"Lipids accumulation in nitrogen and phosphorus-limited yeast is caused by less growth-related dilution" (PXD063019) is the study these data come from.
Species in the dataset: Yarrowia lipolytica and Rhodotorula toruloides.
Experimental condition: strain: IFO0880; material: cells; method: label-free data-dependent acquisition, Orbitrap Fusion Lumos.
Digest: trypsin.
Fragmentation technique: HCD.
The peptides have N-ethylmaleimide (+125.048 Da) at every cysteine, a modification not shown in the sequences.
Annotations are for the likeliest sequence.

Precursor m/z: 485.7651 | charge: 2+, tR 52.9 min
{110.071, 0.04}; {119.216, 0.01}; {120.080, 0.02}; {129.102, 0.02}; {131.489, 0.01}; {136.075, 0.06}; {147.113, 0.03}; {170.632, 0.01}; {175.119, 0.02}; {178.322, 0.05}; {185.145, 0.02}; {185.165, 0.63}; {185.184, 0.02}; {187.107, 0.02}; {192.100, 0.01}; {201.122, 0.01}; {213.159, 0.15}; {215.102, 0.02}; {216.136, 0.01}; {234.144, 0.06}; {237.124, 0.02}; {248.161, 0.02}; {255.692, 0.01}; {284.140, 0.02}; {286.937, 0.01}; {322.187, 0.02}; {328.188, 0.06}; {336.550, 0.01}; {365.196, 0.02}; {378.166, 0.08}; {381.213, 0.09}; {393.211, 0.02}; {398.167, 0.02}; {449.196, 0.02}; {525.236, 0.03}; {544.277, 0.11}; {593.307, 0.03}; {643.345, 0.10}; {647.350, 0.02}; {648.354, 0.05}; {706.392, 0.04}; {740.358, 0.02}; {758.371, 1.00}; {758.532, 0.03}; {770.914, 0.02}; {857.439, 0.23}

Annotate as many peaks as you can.
147.11 -> y1+ +K, 234.14 -> y2+ +S, 381.21 -> y3+ +F, 544.28 -> y4+ +Y, 643.35 -> y5+ +V, 758.37 -> y6+ +D, 857.44 -> y7+ +V, 213.16 -> b2+ +LV, 328.19 -> b3+ +D, 129.10 -> y1-H2O+, 216.14 -> y2-H2O+, 740.36 -> y6-H2O+, 185.17 -> a2+, 187.11 -> int VD-CO, 215.10 -> int VD, 378.17 -> int DVY, 398.17 -> int YFS, 525.24 -> int DVYF, 120.08 -> imm. F, 136.08 -> imm. Y

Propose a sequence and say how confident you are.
{"LVDVYFSK": 0.99}

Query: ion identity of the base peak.
At m/z 758.371: y6+, corresponding to the last 6 residues (DVYFSK), charge 1+.